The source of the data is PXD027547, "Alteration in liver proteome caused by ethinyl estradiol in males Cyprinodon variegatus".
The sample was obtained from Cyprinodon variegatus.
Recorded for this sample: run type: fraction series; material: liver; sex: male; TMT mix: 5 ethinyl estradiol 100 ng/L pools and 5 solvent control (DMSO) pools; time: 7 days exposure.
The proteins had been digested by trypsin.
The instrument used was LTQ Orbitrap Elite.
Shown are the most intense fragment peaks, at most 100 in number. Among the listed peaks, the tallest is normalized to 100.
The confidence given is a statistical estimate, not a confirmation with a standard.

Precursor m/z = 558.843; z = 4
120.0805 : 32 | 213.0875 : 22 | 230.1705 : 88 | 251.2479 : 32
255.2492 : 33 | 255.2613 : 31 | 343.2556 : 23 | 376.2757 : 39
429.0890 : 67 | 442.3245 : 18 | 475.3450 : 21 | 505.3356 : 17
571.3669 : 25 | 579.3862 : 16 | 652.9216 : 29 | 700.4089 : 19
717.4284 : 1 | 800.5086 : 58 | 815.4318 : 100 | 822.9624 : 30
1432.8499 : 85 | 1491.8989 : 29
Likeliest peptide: (+229.16)-LVEEDLFK(+229.16)PDLVK(+229.16), high, 99%
Elemental formula: C96[13C]12H177N18[15N]3O28
Calculated monoisotopic mass: 2231.3386 Da
Cleavages seen: 11 of 12
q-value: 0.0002
From protein: Thioredoxin domain-containing protein 17 (A0A3Q2EDQ0)
Location: 105-117
Order not shown by the fragments: P9-D10
Fragment ions: y(1) at 376.2757, y(2) at 475.3450, y(5) at 800.5086, y(6)++ at 579.3862, y(7)++ at 652.9216, b(1) at 343.2556, b(2) at 442.3245, b(3) at 571.3669, b(4) at 700.4089, b(5) at 815.4318, b(8) at 1432.8499, b(10)++ at 822.9624, PD internal at 213.0875, FK(+229.16) internal at 505.3356, F immonium at 120.0805, whole tag at 230.1705